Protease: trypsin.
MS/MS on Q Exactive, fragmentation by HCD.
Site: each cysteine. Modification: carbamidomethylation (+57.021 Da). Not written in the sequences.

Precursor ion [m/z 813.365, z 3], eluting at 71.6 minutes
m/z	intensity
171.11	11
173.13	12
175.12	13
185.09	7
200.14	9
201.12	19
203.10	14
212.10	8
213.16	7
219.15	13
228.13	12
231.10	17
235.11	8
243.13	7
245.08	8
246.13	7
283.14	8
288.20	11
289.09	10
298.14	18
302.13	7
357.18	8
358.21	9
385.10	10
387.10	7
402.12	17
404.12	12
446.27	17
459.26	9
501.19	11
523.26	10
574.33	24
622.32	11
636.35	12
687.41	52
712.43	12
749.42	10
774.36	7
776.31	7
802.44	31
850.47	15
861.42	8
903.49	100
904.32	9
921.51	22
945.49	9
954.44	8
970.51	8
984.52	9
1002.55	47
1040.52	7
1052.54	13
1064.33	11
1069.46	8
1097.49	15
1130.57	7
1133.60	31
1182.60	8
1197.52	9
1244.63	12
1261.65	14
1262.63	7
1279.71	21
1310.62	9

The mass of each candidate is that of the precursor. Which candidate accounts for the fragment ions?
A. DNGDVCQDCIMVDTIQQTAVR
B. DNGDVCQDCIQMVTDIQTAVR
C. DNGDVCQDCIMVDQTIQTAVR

The answer is DNGDVCQDCIQMVTDIQTAVR, option B. b and y ions matched to peaks: 8 for A, 12 for B and 9 for C.

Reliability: 0.99
Ion assignments: {"171.11": "internal-AV", "173.13": "internal-VT-CO", "175.12": "y1", "201.12": "internal-VT", "289.09": "internal-CQ", "357.18": "internal-DIQ", "385.10": "b4-NH3", "402.12": "b4", "404.12": "internal-CQD", "446.27": "y4", "501.19": "b5", "574.33": "y5", "622.32": "y11-H2O²⁺", "687.41": "y6", "802.44": "y7", "903.49": "y8", "1002.55": "y9", "1064.33": "b9", "1133.60": "y10", "1244.63": "y11-NH3", "1261.65": "y11"}